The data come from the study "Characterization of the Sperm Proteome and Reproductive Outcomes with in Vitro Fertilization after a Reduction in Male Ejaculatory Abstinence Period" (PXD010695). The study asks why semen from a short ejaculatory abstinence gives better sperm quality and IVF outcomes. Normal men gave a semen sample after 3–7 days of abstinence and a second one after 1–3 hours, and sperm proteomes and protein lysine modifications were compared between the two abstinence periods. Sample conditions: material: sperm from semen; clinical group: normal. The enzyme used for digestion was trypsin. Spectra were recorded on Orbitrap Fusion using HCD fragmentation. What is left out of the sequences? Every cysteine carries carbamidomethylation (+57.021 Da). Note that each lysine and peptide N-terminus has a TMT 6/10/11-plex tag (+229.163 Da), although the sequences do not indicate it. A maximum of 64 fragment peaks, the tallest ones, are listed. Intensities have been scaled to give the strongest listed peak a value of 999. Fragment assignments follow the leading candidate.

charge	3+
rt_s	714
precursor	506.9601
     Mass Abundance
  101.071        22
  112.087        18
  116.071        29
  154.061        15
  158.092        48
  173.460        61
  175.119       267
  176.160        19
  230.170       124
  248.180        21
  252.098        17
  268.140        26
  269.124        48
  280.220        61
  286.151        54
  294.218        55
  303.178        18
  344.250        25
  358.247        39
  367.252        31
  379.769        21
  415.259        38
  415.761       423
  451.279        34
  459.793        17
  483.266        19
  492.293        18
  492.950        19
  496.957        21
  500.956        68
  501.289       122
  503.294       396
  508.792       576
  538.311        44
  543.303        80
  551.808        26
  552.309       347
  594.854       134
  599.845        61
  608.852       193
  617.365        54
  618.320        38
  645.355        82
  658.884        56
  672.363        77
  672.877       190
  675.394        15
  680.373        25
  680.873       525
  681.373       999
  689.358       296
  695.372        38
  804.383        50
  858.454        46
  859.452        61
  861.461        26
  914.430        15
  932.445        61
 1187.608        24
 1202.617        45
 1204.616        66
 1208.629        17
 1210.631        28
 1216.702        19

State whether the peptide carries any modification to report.
No modification to report.

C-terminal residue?
R (arginine).

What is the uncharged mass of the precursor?
The value is 1517.858 Da, the product of (m/z − 1.00728) and 3.

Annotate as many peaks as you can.
y1 +R 175.119 | y2 +Q 303.178 | y4 +SL 503.294 | y5 +D 618.320 | y6 +A 689.358 | y7 +D 804.383 | y8 +Q 932.445 | b1^2 +K 294.218 | b2^2 +Q 358.247 | b3^2 +D 415.761 | b4^2 +A 451.279 | b5^2 +D 508.792 | b6^2 +S 552.309 | b7 +L 1216.702 | b7^2 608.852 | b8^2 +Q 672.877 | y1-NH3 158.092 | y2-NH3 286.151 | y8-H2O 914.430 | b6-H2O^2 543.303 | b7-H2O^2 599.845 | p-H2O^3 500.956 | p-NH3^3 501.289 | imm(Q) 101.071 | imm(R-NH3) 112.087 | cleaved tag 230.170

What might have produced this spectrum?
KQDADSLQR
Conf.: very strong, 99%
Not ruled out: none in contention